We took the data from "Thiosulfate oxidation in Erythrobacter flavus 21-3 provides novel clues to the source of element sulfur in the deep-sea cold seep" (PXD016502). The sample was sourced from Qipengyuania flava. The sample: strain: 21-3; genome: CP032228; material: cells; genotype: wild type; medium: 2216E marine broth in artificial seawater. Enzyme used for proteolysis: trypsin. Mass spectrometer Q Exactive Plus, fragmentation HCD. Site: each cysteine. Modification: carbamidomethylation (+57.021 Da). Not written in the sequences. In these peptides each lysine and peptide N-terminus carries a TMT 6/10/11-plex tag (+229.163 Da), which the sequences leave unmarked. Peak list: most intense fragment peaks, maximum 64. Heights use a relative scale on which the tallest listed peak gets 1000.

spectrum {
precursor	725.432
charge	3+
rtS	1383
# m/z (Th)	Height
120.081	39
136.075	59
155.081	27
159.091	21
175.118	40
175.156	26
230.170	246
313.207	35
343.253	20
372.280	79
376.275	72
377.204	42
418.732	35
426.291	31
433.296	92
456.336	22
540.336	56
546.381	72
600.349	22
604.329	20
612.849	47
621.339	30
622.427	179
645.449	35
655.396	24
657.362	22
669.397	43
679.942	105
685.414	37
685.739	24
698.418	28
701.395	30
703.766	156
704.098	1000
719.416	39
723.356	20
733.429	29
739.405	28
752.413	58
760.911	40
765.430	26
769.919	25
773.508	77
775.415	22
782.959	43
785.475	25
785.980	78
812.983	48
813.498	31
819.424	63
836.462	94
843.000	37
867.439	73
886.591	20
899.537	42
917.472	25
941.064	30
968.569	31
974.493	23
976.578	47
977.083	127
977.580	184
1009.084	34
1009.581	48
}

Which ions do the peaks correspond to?
376.275 → y1+ +K
433.296 → y2+ +G
546.381 → y3+ +I
645.449 → y4+ +V
773.508 → y6+ +GA
886.591 → y7+ +L
622.427 → y8++ +K
679.942 → y9++ +D
785.980 → y11++ +PD
843.000 → y12++ +N
899.537 → y13++ +I
377.204 → b1+ +M(ox)
604.329 → b3+ +IN
765.430 → b10++
426.291 → b2-CH4SO+
540.336 → b3-CH4SO+
752.413 → b5-CH4SO+
867.439 → b6-CH4SO+
704.098 → precursor-CH4SO+++
230.170 → whole tag

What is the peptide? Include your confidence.
M(ox)INPDDKLGAVIGK
Confidence: near certain
Next best: nothing close

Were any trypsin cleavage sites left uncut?
Yes; the enzyme missed 1, after K7.

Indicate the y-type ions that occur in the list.
y1, y2, y3, y4, y6, y7, y8, y9, y11, y12 and y13.